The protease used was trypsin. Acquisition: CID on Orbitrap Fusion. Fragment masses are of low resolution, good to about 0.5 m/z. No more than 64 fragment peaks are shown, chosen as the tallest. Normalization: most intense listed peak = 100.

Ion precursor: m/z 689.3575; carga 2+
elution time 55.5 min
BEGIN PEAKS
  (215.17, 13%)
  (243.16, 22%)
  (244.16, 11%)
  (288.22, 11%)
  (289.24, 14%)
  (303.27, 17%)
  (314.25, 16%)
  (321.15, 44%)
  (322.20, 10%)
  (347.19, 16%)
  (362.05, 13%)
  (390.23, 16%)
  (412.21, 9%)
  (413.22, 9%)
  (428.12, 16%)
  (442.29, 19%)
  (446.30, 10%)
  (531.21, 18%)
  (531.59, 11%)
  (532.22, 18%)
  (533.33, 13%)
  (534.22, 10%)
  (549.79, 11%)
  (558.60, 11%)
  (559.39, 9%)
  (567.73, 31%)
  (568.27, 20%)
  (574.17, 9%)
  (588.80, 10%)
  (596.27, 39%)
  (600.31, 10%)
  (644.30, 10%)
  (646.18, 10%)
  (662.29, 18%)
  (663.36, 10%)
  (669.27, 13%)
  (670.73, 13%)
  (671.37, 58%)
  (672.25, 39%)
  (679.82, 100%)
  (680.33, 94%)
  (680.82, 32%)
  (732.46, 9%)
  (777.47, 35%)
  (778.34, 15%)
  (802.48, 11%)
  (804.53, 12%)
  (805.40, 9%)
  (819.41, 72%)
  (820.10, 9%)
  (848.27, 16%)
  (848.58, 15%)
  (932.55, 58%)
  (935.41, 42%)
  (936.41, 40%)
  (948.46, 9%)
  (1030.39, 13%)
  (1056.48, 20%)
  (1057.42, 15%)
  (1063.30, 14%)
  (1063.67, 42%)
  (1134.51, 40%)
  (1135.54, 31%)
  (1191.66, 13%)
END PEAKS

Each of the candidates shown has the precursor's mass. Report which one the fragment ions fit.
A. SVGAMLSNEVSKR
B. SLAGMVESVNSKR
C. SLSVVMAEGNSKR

Best fit: A
The matched b and y ions number 15 for A, 5 for B and 5 for C.

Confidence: 99%
Peak assignments: 303.27 -> y2; 390.23 -> y3; 428.12 -> b5-H2O; 446.30 -> b5; 567.73 -> y10(2+); 596.27 -> y11(2+); 600.31 -> y5-H2O; 646.18 -> b7 or y12(2+); 680.33 -> parent-H2O(2+); 732.46 -> y6; 802.48 -> y7-NH3; 819.41 -> y7; 932.55 -> y8; 1063.67 -> y9; 1134.51 -> y10; 1135.54 -> y10 iso1; 1191.66 -> y11